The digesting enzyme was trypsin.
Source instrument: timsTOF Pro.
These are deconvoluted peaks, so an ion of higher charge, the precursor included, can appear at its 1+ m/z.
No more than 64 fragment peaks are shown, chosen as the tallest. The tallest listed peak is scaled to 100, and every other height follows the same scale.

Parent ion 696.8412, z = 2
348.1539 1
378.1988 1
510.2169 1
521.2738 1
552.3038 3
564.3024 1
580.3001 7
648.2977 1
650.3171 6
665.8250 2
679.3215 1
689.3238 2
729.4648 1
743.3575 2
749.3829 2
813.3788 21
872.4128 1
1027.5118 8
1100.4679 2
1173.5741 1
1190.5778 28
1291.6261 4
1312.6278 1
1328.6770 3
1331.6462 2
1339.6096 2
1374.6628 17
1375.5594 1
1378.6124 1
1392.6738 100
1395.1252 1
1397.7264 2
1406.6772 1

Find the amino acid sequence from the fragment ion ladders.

Precursor m/z 696.8412 at 2+ works out to 1391.668 Da neutral mass.

y ladder, read from the C-terminal end, beginning with water plus a proton (19.018):
y ion 521.2738: +502.2560 = unidentified residues
y ion 650.3171: +129.0433 = E
y ion 813.3788: +163.0617 = Y
y ion 1027.5118: +214.1330 = tentatively L/I + T, order unknown
y ion 1190.5778: +163.0660 = Y
y ion 1291.6261: +101.0483 = T
Intact peptide (MH+) less the final y ion: 101.05 = T

Beginning at a proton (1.007), read the b ions from the N-terminus:
b ion 580.3001: +579.2928 = unidentified residues
b ion 743.3575: +163.0574 = Y
b ion 872.4128: +129.0553 = E
What remains between the final b ion and the whole peptide (MH+, less water)? 502.25 = unidentified residues

Combined: TTY{214.1330}YE{502.2560}. These steps give only the mass of each gap.

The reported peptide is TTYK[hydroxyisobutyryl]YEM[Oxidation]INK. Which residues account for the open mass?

The gap of 214.1330 is K[hydroxyisobutyryl], calculated 214.132.
The gap of 502.2560 is M[Oxidation]INK, calculated 502.257.
The peptide's calculated mass is 1391.664 Da.

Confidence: fairly confident, 90%
Annotated peaks: b3-H2O (348.1539), b7(2+) (510.2169), y4 (521.2738), a4 (552.3038), b4 (580.3001), y5 (650.3171), b5 (743.3575), y6-CH4SO (749.3829), y6 (813.3788), b6 (872.4128), y7 (1027.5118), y8 (1190.5778), y9 (1291.6261), p (1392.6738)